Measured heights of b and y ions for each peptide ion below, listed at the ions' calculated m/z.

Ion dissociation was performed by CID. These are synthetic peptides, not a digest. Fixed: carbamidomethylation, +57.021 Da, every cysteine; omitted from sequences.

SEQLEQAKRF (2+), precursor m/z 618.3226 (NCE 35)
217.082 135 [b2] / 322.187 458 [y2] / 325.193 13 [y5++] / 345.140 345 [b3] / 389.714 12 [y6++] / 446.256 75 [y7++] / 450.282 260 [y3] / 458.225 182 [b4] / 510.285 679 [y8++] / 521.319 493 [y4] /
535.783 999 [b9++] / 574.807 123 [y9++] / 587.267 151 [b5] / 649.378 669 [y5] / 715.326 62 [b6] / 778.421 874 [y6] / 786.363 167 [b7] / 891.505 546 [y7] / 914.458 36 [b8] / 1019.563 157 [y8] /
1070.559 2 [b9]

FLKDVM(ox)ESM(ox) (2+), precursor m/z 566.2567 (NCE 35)
166.053 152 [y1] / 253.085 346 [y2] / 261.160 265 [b2] / 302.179 1 [b5++] / 375.696 5 [b6++] / 382.128 130 [y3] / 389.255 97 [b3] / 436.180 15 [y7++] / 440.218 28 [b7++] / 483.734 129 [b8++] /
492.722 62 [y8++] / 504.282 114 [b4] / 529.163 538 [y4] / 603.350 533 [b5] / 628.232 77 [y5] / 743.259 302 [y6] / 750.385 535 [b6] / 871.354 999 [y7] / 879.428 536 [b7] / 966.460 828 [b8] /
984.438 46 [y8]

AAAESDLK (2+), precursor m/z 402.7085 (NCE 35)
143.081 217 [b2] / 147.113 15 [y1] / 214.119 56 [b3] / 260.197 137 [y2] / 296.153 2 [y5++] / 331.671 147 [y6++] / 343.161 51 [b4] / 367.190 65 [y7++] / 375.224 44 [y3] / 430.193 8 [b5] /
462.256 114 [y4] / 545.220 97 [b6] / 591.298 185 [y5] / 658.304 34 [b7] / 662.336 999 [y6] / 733.373 42 [y7]

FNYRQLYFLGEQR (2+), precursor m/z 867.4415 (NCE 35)
262.119 53 [b2] / 303.178 478 [y2] / 375.201 14 [y6++] / 425.182 24 [b3] / 432.220 17 [y3] / 456.732 26 [y7++] / 489.242 249 [y4] / 493.248 21 [b7++] / 513.274 24 [y8++] / 577.304 26 [y9++] /
581.283 218 [b4] / 602.326 205 [y5] / 623.324 14 [b9++] / 655.354 82 [y10++] / 709.342 93 [b5] / 716.356 55 [b11++] / 736.886 231 [y11++] / 749.394 420 [y6] / 780.386 71 [b12++] / 822.426 299 [b6] /
912.457 452 [y7] / 985.489 307 [b7] / 1025.542 313 [y8] / 1132.557 296 [b8] / 1153.600 519 [y9] / 1245.641 370 [b9] / 1302.663 154 [b10] / 1431.706 999 [b11] / 1559.764 210 [b12]

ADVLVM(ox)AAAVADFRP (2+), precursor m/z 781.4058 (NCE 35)
272.172 250 [y2] / 286.140 75 [b3] / 388.208 16 [y7++] / 399.224 132 [b4] / 419.240 655 [y3] / 459.246 32 [y9++] / 498.292 229 [b5] / 534.267 771 [y4] / 582.298 131 [y11++] / 605.304 990 [y5] /
638.840 155 [y12++] / 645.328 138 [b6] / 688.374 168 [y13++] / 704.373 485 [y6] / 716.365 999 [b7] / 723.874 688 [b14++] / 745.887 801 [y14++] / 775.410 193 [y7] / 787.402 49 [b8] / 846.447 235 [y8] /
858.439 360 [b9] / 917.484 172 [y9] / 957.507 714 [b10] / 1028.544 516 [b11] / 1064.519 209 [y10] / 1143.571 205 [b12] / 1163.588 62 [y11] / 1276.672 35 [y12] / 1290.640 66 [b13] / 1446.741 26 [b14]

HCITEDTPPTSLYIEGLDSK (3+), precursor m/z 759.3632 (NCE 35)
234.145 31 [y2] / 256.618 5 [b4++] / 260.142 2 [y5++] / 298.097 7 [b2] / 321.139 4 [b5++] / 349.172 161 [y3] / 378.653 8 [b6++] / 381.206 8 [y7++] / 411.181 11 [b3] / 429.177 47 [b7++] /
462.256 60 [y4] / 462.737 60 [y8++] / 477.703 35 [b8++] / 512.229 8 [b4] / 519.277 370 [y5] / 519.279 370 [y9++] / 526.229 24 [b9++] / 562.795 22 [y10++] / 576.753 81 [b10++] / 613.319 47 [y11++] /
620.269 47 [b11++] / 641.271 36 [b5] / 648.320 163 [y6] / 676.811 395 [b12++] / 710.372 999 [y13++] / 756.298 2 [b6] / 814.885 237 [b14++] / 818.409 6 [y15++] / 857.346 582 [b7] / 879.406 521 [b15++] /
882.931 7 [y16++] / 907.917 112 [b16++] / 924.467 394 [y8] / 933.454 18 [y17++] / 964.459 490 [b17++] / 1021.972 198 [b18++] / 1037.551 75 [y9] / 1124.583 45 [y10] / 1225.631 18 [y11] / 1239.531 17 [b11] /
1322.684 66 [y12] / 1352.615 37 [b12] / 1419.737 14 [y13]

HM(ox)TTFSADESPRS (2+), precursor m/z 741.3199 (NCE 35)
262.151 8 [y2] / 285.102 192 [b2] / 359.204 106 [y3] / 361.152 11 [b6++] / 381.175 3 [y7++] / 386.149 23 [b3] / 446.236 283 [y4] / 454.184 4 [b8++] / 487.197 25 [b4] / 498.225 14 [y9++] /
548.749 8 [y10++] / 562.222 2 [b10++] / 575.278 642 [y5] / 599.273 8 [y11++] / 634.265 84 [b5] / 672.790 169 [y12++] / 688.799 142 [b12++] / 690.305 169 [y6] / 721.297 21 [b6] / 761.342 109 [y7] /
792.334 30 [b7] / 848.374 327 [y8] / 907.361 393 [b8] / 995.443 238 [y9] / 1036.404 141 [b9] / 1096.491 315 [y10] / 1123.436 69 [b10] / 1197.538 999 [y11] / 1344.574 174 [y12]

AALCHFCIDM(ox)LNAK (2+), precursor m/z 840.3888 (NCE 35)
256.166 22 [b3] / 332.193 115 [y3] / 410.715 36 [y7++] / 416.196 55 [b4] / 445.277 140 [y4] / 487.223 14 [b8++] / 544.736 44 [b9++] / 553.255 356 [b5] / 564.265 9 [y9++] / 592.312 542 [y5] /
618.254 77 [b10++] / 632.794 339 [y10++] / 674.796 59 [b11++] / 700.324 710 [b6] / 707.339 350 [y6] / 712.810 681 [y11++] / 731.817 130 [b12++] / 767.336 352 [b13++] / 769.352 521 [y12++] / 804.870 280 [y13++] /
820.423 255 [y7] / 860.354 227 [b7] / 973.438 443 [b8] / 980.454 724 [y8] / 1088.465 999 [b9] / 1127.522 759 [y9] / 1235.501 214 [b10] / 1264.581 459 [y10] / 1348.585 245 [b11] / 1424.612 91 [y11] /
1462.628 163 [b12] / 1533.665 212 [b13] / 1537.696 14 [y12]

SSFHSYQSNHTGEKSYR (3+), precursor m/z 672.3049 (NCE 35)
230.103 5 [b4++] / 277.158 7 [y4++] / 322.140 1 [b3] / 338.182 16 [y2] / 341.680 5 [y5++] / 355.151 7 [b6++] / 370.190 16 [y6++] / 419.180 9 [b7++] / 420.714 52 [y7++] / 425.214 57 [y3] /
459.199 161 [b4] / 462.696 17 [b8++] / 489.244 89 [y8++] / 519.717 10 [b9++] / 546.231 134 [b5] / 546.265 134 [y9++] / 553.309 240 [y4] / 588.247 120 [b10++] / 589.781 93 [y10++] / 638.771 186 [b11++] /
653.810 522 [y11++] / 667.281 1 [b12++] / 682.352 33 [y5] / 709.294 33 [b6] / 731.803 54 [b13++] / 735.342 284 [y12++] / 739.373 279 [y6] / 778.858 999 [y13++] / 795.850 37 [b14++] / 837.353 55 [b7] /
839.366 66 [b15++] / 840.421 225 [y7] / 847.388 412 [y14++] / 920.898 148 [b16++] / 920.922 148 [y15++] / 924.385 20 [b8] / 964.438 13 [y16++] / 977.480 26 [y8] / 1038.427 69 [b9] / 1091.523 14 [y9] /
1175.486 26 [b10] / 1178.555 13 [y10] / 1306.613 2 [y11]